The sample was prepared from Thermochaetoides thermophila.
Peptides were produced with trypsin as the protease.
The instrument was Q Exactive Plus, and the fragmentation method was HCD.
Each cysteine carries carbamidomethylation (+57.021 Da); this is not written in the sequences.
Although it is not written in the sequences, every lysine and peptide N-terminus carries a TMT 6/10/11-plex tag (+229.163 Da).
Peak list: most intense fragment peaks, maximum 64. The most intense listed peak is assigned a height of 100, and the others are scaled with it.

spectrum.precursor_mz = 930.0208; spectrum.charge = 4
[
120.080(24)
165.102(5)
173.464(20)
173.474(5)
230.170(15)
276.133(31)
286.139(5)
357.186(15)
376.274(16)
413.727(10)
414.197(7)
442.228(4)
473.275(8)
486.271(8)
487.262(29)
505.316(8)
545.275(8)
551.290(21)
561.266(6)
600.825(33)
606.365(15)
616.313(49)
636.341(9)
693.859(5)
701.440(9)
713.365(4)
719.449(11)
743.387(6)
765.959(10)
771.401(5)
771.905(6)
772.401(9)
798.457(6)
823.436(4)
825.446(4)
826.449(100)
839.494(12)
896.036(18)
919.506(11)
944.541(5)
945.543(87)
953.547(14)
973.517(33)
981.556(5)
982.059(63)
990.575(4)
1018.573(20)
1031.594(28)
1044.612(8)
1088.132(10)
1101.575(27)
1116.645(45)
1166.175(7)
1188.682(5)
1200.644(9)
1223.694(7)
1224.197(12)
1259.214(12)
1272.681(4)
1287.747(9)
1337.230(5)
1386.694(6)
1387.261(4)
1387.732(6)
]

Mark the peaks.
m/z 376.27: y1 +K
m/z 505.32: y2 +E
m/z 606.37: y3 +T
m/z 719.45: y4 +L
m/z 945.54: y6 +PE
m/z 473.28: y6^2+
m/z 1044.61: y7 +V
m/z 701.44: y8^2+ +K
m/z 765.96: y9^2+ +E
m/z 839.49: y10^2+ +F
m/z 896.04: y11^2+ +L
m/z 953.55: y12^2+ +D
m/z 982.06: y13^2+ +G
m/z 1031.59: y14^2+ +V
m/z 1088.13: y15^2+ +L
m/z 1116.65: y16^2+ +G
m/z 1166.18: y17^2+ +V
m/z 1223.69: y18^2+ +D
m/z 1259.21: y19^2+ +A
m/z 545.28: b3 +DAE
m/z 616.31: b4 +A
m/z 713.37: b5 +P
m/z 826.45: b6 +I
m/z 973.52: b7 +F
m/z 1101.58: b8 +Q
m/z 1200.64: b9 +V
m/z 1337.23: b21^2+
m/z 944.54: y12-18^2+
m/z 798.46: a6
m/z 276.13: internal FQ
m/z 286.14: internal VAD
m/z 414.20: internal QVAD
m/z 486.27: internal PIFQ
m/z 120.08: immonium F
m/z 230.17: whole tag
m/z 1224.20: y18^2+ M+1

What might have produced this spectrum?
DAEAPIFQVADVGLVGDLFEKVPELTEK - 0.99